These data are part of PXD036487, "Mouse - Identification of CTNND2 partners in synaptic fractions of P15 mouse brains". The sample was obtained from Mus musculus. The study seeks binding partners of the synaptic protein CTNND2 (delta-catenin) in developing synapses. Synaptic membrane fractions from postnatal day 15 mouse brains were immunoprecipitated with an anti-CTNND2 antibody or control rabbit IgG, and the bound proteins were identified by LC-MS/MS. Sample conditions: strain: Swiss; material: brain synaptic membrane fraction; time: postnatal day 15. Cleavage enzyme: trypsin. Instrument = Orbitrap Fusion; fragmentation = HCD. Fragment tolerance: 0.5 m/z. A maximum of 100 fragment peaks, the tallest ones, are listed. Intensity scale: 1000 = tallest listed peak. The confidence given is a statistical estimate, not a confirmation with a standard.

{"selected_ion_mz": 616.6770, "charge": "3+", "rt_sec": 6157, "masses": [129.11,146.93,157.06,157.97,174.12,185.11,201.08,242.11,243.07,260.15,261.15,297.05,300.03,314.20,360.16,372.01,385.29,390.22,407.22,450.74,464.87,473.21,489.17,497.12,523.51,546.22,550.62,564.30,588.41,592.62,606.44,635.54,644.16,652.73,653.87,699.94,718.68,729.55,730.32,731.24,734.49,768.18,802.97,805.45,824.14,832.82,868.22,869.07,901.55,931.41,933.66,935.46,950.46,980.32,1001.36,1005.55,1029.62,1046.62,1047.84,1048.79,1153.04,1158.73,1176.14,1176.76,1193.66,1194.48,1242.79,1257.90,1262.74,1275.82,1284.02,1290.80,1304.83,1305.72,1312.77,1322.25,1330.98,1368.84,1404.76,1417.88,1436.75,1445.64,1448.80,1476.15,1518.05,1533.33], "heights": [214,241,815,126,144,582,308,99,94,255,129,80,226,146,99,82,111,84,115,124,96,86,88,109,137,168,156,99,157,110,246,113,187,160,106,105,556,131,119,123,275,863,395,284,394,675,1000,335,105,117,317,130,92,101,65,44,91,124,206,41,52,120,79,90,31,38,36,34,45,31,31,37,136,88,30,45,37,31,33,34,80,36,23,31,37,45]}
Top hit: IAEVMEELKAVEVFLK
Est. probability: 99%
Also possible: none in contention
PTMs: none | Monoisotopic mass: 1847.0114 Da | Precursor error: -1.2 ppm | Protein: Kinase non-catalytic C-lobe domain-containing protein 1 (Kndc1, Q0KK55) | Position in protein: 1602-1617 | Species: Mus musculus
Marked peaks: y1-H2O = 129.11; a2 = 157.06; b2 = 185.11; y2-H2O = 242.11; y2 = 260.15; b3 = 314.20; y3-NH3 = 390.22; y3 = 407.22; y10²⁺ = 588.41; y11²⁺ = 652.73; y12²⁺ = 718.68; y6 = 734.49; y13²⁺ = 768.18; y7 = 805.45; y14²⁺ = 832.82; y15²⁺ = 868.22; y8 = 933.66; y9-NH3 = 1029.62; y9 = 1046.62; y11 = 1304.83; y11 13C = 1305.72